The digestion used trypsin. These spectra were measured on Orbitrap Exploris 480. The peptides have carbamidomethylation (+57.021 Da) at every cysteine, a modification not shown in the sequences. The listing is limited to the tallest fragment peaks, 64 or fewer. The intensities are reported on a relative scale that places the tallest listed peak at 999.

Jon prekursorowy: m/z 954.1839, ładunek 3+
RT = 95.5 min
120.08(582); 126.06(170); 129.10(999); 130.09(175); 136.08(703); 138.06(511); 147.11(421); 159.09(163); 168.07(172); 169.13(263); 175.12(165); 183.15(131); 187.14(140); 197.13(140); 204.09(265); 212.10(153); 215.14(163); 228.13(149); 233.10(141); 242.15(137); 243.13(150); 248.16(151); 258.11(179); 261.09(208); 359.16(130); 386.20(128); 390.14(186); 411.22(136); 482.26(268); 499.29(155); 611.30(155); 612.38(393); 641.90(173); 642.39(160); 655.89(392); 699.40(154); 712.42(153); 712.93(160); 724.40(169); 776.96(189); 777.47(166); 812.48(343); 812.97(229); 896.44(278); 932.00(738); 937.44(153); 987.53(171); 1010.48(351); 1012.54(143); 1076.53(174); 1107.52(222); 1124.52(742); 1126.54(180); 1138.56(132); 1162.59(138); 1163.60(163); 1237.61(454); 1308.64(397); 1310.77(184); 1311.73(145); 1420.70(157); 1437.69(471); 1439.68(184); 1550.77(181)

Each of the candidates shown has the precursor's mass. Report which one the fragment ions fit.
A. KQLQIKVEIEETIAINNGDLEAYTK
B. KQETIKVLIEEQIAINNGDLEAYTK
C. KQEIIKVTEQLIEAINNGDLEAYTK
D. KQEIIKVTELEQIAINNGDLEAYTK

Answer: C

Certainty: secure
Fragment annotation:
* 147.11 = y1
* 248.16 = y2
* 411.22 = y3
* 482.26 = y4
* 611.30 = y5
* 724.40 = y6
* 896.44 = y8
* 1010.48 = y9
* 1124.52 = y10
* 1237.61 = y11
* 1308.64 = y12
* 1437.69 = y13
* 1550.77 = y14
* 386.20 = b3
* 499.29 = b4
* 612.38 = b5
* 1310.77 = b11
* 655.89 = b11 2+
* 712.42 = b12 2+
* 776.96 = b13 2+
* 812.48 = b14 2+
* 129.10 = y1-H2O
* 130.09 = y1-NH3
* 120.08 = b2-H2O 2+
* 215.14 = internal EI-CO
* 228.13 = internal IN
* 242.15 = internal QL
* 243.13 = internal EI
* 258.11 = internal QE
* 359.16 = internal TEQ
* 136.08 = Y immonium
* 712.93 = b12 2+ 13C